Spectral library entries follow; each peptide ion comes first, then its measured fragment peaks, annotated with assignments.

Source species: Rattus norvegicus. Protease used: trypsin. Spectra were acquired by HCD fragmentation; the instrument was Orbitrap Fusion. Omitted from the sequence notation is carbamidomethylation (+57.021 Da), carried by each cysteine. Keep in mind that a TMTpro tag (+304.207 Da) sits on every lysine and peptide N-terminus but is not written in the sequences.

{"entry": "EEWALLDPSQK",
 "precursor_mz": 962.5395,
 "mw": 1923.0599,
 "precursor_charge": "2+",
 "mzs": [120.081, 136.076, 138.525, 141.237, 159.092, 167.271, 175.119, 181.102, 186.750, 197.128, 212.687, 226.119, 227.103, 230.170, 232.177, 233.180, 241.539, 246.156, 249.214, 274.418, 287.494, 287.949, 295.140, 301.556, 305.214, 353.296, 386.215, 388.287, 390.304, 391.591, 400.585, 406.262, 406.923, 409.273, 418.298, 426.251, 434.257, 437.247, 440.735, 441.302, 451.319, 453.474, 464.240, 501.334, 531.290, 534.299, 535.304, 561.366, 562.351, 563.299, 579.378, 603.326, 608.343, 642.361, 666.410, 671.347, 676.395, 721.384, 735.435, 745.450, 749.379, 763.463, 792.419, 809.996, 820.416, 878.489, 905.504, 933.500, 989.579, 1002.475, 1038.874, 1046.581, 1161.610, 1573.478, 1619.577, 1793.762, 1817.070],
 "intensities": [5, 3, 2, 2, 2, 2, 6, 3, 3, 3, 48, 2, 4, 14, 4, 11, 2, 3, 3, 3, 3, 2, 3, 6, 25, 2, 3, 16, 4, 3, 3, 10, 2, 3, 8, 4, 32, 2, 3, 2, 40, 3, 3, 3, 4, 6, 8, 4, 5, 49, 10, 3, 3, 3, 7, 3, 6, 17, 3, 7, 34, 100, 6, 3, 51, 10, 5, 26, 4, 3, 3, 6, 23, 3, 3, 3, 3],
 "ann": ["", "", "", "", "immonium W", "", "", "", "", "", "", "", "", "", "", "", "", "", "", "", "", "", "", "", "tag ion", "", "", "", "", "", "", "a1", "", "", "", "", "b1", "", "", "", "y1", "", "", "", "", "", "a2", "y2-H2O", "y2-NH3", "b2", "y2", "", "", "", "y3", "", "", "a3", "", "y4-H2O", "b3", "y4", "a4", "", "b4", "y5", "a5", "b5", "", "", "", "b6", "b7", "", "", "", ""]}
Confidence in the match: 0.99

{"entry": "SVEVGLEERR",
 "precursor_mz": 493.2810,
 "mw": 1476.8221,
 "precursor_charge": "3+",
 "mzs": [136.590, 143.118, 145.060, 147.089, 148.092, 156.077, 157.108, 158.092, 159.113, 166.114, 171.113, 175.084, 175.119, 183.113, 212.447, 212.453, 216.110, 217.113, 226.118, 228.929, 229.118, 230.170, 230.635, 234.121, 244.105, 245.108, 245.931, 246.939, 248.194, 254.161, 265.937, 271.188, 272.171, 286.151, 287.183, 288.187, 301.568, 304.161, 305.194, 305.214, 313.209, 314.193, 315.178, 321.209, 323.225, 323.909, 331.220, 337.925, 343.173, 352.906, 354.883, 364.252, 380.208, 388.288, 388.683, 392.234, 392.246, 398.849, 400.230, 413.850, 415.193, 416.858, 426.210, 429.743, 433.815, 443.236, 451.320, 460.263, 463.319, 473.304, 491.314, 511.839, 529.271, 572.279, 585.299, 589.305, 592.362, 603.309, 620.357, 651.845, 652.343, 660.355, 660.857, 685.363, 699.378, 702.379, 717.386, 719.425, 742.384, 759.409, 776.445, 798.447, 813.410, 831.420, 841.451, 927.487, 952.485, 970.495, 1163.604, 1164.604],
 "intensities": [6, 10, 10, 6, 8, 9, 7, 10, 5, 36, 7, 6, 100, 4, 10, 52, 4, 5, 5, 10, 10, 13, 14, 10, 4, 6, 12, 7, 7, 5, 4, 5, 6, 7, 4, 4, 10, 11, 7, 10, 5, 12, 7, 6, 11, 17, 14, 37, 4, 7, 6, 6, 7, 5, 4, 11, 34, 5, 10, 6, 5, 9, 4, 25, 10, 11, 6, 11, 12, 4, 36, 6, 6, 13, 11, 4, 12, 8, 72, 4, 14, 16, 32, 8, 21, 10, 4, 7, 33, 5, 13, 5, 6, 5, 9, 5, 4, 6, 5, 7],
 "ann": ["", "GL-CO internal", "", "", "", "", "y1-H2O", "y1-NH3", "", "y2 2+", "GL internal", "", "y1", "", "", "", "", "", "", "", "VE internal", "", "y3 2+", "", "", "", "", "", "", "", "", "", "", "y4-H2O 2+", "", "", "", "", "", "tag ion", "y2-H2O", "y2-NH3", "", "", "", "", "y2", "", "", "", "", "a1", "y6 2+", "", "", "", "b1", "", "", "", "EER internal", "", "", "y7 2+", "", "y3-NH3", "", "y3", "a2", "b2-H2O", "b2", "", "", "y4-NH3", "", "y4", "a3", "", "b3", "", "", "", "", "y5-NH3", "", "", "", "b4", "y6-NH3", "y6", "b5", "", "", "", "y7-NH3", "", "", "y8-NH3", "", ""]}
Confidence in the match: 0.99